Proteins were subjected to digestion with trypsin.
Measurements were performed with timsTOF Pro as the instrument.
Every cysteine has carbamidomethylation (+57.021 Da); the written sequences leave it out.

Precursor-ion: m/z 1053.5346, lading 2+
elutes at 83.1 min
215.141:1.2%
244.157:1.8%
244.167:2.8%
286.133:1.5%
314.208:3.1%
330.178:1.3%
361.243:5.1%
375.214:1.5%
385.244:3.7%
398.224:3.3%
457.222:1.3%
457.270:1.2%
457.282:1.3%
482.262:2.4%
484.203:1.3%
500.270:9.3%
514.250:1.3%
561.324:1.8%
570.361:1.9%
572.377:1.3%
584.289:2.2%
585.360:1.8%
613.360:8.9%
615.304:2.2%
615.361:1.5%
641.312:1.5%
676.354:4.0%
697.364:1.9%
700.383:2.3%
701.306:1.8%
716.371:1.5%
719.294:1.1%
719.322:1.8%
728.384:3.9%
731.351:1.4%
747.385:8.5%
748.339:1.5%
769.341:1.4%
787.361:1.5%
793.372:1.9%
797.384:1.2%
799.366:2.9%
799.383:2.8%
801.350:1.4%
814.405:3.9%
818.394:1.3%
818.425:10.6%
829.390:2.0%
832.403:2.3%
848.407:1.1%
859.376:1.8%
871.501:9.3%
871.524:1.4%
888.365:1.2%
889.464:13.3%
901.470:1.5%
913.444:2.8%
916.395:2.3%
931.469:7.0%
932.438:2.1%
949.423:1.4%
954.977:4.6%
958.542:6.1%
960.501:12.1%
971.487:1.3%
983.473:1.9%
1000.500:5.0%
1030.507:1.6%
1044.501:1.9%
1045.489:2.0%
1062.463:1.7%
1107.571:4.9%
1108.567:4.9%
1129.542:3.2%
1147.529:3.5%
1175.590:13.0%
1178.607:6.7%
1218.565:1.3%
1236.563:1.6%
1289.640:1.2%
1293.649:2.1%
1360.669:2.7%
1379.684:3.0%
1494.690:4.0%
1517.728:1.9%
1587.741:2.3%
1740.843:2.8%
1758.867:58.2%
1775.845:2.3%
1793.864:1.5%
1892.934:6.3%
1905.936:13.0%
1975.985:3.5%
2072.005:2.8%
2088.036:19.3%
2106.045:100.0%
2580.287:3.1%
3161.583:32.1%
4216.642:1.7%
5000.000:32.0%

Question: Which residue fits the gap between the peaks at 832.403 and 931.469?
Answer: The match is valine (V): gap 99.066, residue mass 99.068.

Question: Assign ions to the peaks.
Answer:
mz,ion
244.167,y2
457.282,y4
570.361,y5
871.501,y8
958.542,y9
1175.590,y11
1758.867,y17
1905.936,y18
719.322,b7
832.403,b8
931.469,b9
1587.741,y15-NH3
1740.843,y17-H2O
330.178,b3-H2O
701.306,b7-H2O
814.405,b8-H2O
913.444,b9-H2O
2106.045,p
584.289,int PGGCLV

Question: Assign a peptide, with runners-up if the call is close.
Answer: LSFPGGCLVGCSPGFLNVPK
Confidence: 99%

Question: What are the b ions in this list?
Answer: b7, b8 and b9.